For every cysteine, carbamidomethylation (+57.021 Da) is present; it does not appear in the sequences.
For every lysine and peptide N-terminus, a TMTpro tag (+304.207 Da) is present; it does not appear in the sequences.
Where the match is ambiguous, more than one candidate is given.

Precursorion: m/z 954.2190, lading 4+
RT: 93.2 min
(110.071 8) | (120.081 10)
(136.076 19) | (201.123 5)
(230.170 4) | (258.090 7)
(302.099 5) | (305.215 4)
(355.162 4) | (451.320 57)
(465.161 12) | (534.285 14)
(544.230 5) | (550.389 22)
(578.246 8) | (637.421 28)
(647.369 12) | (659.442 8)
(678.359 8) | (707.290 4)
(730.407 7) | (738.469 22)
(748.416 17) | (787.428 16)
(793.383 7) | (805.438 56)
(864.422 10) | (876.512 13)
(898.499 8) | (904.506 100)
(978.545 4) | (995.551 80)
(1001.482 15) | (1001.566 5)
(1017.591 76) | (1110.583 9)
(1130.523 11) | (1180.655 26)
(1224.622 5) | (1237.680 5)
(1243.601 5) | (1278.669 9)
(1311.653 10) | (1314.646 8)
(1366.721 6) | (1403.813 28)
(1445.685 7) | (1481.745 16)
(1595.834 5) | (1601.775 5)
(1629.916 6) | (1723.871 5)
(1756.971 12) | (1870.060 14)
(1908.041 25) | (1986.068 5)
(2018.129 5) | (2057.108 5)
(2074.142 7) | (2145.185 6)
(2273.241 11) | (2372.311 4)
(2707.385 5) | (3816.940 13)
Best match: NDLTGVLYGEDIEISDTESFSNDPCTSVK, confident
Modified residues: only the fixed ones; Monoisotopic mass: 3812.8435 Da; Intensity explained: 70%; Bonds covered: 20 of 28; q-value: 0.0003; From protein: Gamma-aminobutyric acid type B receptor subunit 2 (Gabbr2, O88871); Position in protein: 212-240; Species: Rattus norvegicus; Observed mass: 3812.847 Da
Fragment ions: 120.081: imm(F) | 136.076: imm(Y) | 201.123: int. IS | 258.090: int. PC | 302.099: int. GED | 305.215: cleaved tag | 451.320: y1+ | 465.161: int. YGED | 534.285: b2+ | 550.389: y2+ | 637.421: y3+ | 647.369: b3+ | 730.407: b4-H2O+ | 738.469: y4+ | 748.416: b4+ | 787.428: b5-H2O+ | 805.438: b5+ | 876.512: a6+ | 898.499: y5+ | 904.506: b6+ | 995.551: y6+ | 1017.591: b7+ | 1110.583: y7+ | 1180.655: b8+ | 1224.622: y8+ | 1237.680: b9+ | 1311.653: y9+ | 1366.721: b10+ | 1481.745: b11+ | 1723.871: b13+

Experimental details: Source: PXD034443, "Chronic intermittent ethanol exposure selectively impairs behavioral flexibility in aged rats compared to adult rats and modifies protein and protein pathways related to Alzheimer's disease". The sample comes from Rattus norvegicus. Sample conditions: material: hippocampus; time: young adult (8 weeks old at start); tmt mix: ethanol gavage and water gavage rats; fraction: 15. Protease used: trypsin. Measurements were performed with Q Exactive HF as the instrument.